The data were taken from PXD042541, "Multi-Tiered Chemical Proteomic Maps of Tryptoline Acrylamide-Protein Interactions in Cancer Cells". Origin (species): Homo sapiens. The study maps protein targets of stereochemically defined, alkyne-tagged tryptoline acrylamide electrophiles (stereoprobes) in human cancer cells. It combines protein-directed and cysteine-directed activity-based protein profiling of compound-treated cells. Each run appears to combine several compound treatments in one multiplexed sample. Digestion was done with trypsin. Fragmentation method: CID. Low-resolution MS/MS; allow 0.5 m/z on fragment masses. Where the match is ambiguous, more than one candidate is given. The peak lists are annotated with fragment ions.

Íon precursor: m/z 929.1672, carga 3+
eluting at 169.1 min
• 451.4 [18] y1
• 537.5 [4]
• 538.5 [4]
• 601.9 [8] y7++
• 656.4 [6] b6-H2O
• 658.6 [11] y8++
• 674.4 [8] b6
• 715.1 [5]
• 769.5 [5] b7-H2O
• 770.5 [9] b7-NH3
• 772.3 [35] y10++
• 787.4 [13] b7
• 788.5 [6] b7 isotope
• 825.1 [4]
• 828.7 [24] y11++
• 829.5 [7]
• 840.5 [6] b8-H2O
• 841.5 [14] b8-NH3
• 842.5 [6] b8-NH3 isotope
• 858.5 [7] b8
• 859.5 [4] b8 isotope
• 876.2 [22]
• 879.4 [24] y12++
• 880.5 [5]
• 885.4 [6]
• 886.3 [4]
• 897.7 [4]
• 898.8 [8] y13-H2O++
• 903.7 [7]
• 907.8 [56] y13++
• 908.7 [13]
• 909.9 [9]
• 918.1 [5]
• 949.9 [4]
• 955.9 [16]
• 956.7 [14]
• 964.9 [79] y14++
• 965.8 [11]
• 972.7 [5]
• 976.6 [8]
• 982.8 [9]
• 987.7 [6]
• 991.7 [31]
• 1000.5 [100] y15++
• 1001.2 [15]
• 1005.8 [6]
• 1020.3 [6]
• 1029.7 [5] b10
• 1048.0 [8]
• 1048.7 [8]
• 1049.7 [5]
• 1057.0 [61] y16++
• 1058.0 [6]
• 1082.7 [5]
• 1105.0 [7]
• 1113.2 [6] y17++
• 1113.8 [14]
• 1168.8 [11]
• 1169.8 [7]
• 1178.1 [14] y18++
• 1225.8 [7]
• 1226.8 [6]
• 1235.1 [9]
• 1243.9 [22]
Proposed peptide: NSVMELIANGTLNILEEENHIK[TMTpro], probability 99%
Monoisotopic mass: 2784.4652 Da
Intensity explained: 61%
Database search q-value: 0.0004
Measured neutral mass: 2784.480 Da
Residues the ladder does not order: N1-M4, N13-I14, E16-I21